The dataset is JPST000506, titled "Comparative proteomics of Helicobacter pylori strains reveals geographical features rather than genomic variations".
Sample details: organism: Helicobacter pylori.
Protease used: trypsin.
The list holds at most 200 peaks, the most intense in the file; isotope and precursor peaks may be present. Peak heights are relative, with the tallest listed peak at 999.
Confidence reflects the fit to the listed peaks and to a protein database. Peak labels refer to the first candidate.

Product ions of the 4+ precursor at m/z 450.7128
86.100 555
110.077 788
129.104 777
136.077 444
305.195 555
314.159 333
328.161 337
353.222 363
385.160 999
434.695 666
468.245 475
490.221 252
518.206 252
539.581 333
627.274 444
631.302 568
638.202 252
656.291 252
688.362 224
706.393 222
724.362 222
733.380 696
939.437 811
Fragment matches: y4 at 468.245, y5 at 631.302, b5 at 518.206, b7^2+ at 385.160, b8^2+ at 434.695, b9 at 939.437, a5 at 490.221, imm. Y at 136.077
Proposed peptide: RGSGC(cam)HNVAVMYYTGK, high, 90%
Modified residues: carbamidomethylation on C5 | Formula: C76H118N24O23S2 | Cleavages seen: 6 of 15 | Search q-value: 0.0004 | From protein: Putative beta-lactamase HcpD (hcpD, O24968) | Species: Helicobacter pylori